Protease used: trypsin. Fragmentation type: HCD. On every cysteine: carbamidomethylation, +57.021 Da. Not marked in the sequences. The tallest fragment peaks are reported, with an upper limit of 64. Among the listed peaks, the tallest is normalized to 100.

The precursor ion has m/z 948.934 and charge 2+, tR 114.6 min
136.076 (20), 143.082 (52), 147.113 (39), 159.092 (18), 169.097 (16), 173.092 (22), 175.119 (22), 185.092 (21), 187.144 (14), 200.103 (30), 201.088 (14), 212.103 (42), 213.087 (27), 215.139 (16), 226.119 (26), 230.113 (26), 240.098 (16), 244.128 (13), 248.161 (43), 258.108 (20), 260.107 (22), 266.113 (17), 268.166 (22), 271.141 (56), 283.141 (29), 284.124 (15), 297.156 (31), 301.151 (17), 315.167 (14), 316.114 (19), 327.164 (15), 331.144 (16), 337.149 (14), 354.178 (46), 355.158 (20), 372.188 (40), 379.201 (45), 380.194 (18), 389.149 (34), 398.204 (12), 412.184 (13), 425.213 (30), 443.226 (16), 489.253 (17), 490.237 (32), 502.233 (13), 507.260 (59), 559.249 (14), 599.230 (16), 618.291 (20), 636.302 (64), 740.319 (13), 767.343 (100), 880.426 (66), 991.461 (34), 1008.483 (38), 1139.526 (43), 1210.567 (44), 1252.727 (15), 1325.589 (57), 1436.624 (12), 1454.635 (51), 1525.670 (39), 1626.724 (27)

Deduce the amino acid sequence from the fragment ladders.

A neutral mass of 1895.853 Da follows from the precursor at m/z 948.934 with charge 2+.

y series from the C-terminal end, starting value H2O + H+ (19.018):
y1 147.113: +128.095 = K
y2 248.161: +101.048 = T
y3 379.201: +131.040 = M
y4 507.260: +128.059 = Q
y5 636.302: +129.042 = E
y6 767.343: +131.041 = M
y7 880.426: +113.083 = L/I
y8 1008.483: +128.057 = Q
y9 1139.526: +131.043 = M
y10 1210.567: +71.041 = A
y11 1325.589: +115.022 = D
y12 1454.635: +129.046 = E
y13 1525.670: +71.035 = A
y14 1626.724: +101.054 = T
Gap from the last y ion to MH+: 270.14 = perhaps N + R (order unknown)

b ladder from the N-terminus, baseline proton = 1.007:
b2 143.082: +142.075 = tentatively A + A
b3 271.141: +128.059 = Q
b4 372.188: +101.047 = T
b5 443.226: +71.038 = A

These steps get as far as [142.075 Da]QTAEDAMQLMEQMTK, leaving the gaps open. L = Leu or Ile.

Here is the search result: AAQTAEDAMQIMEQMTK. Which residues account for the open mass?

142.075: AA, 142.074 by calculation
Total: 1895.843 Da calculated, 1895.853 Da from the precursor.

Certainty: very strong
Peaks accounted for: y6 = 767.343; y7 = 880.426; y5 = 636.302; y4 = 507.260; y11 = 1325.589; b3 = 271.141; b2 = 143.082; y12 = 1454.635; b4-H2O = 354.178; y3 = 379.201; y10 = 1210.567; y9 = 1139.526; y2 = 248.161; QT-H2O internal = 212.103; b4 = 372.188; y13 = 1525.670; y1 = 147.113; y8 = 1008.483; MEQ internal = 389.149; y8-NH3 = 991.461; y4-NH3 = 490.237; AQ internal = 200.103; b5-H2O = 425.213; AQT-H2O internal = 283.141; y14 = 1626.724; QT internal = 230.113; MQ internal = 260.107; TA internal = 173.092; y5-H2O = 618.291; b4-NH3 = 355.158; EQ internal = 258.108; AED internal = 316.114; y4-H2O = 489.253; AQT internal = 301.151; AMQ internal = 331.144; b5 = 443.226; EQ-H2O internal = 240.098; AE internal = 201.088; b8-H2O = 740.319; QIME internal = 502.233; y12-H2O = 1436.624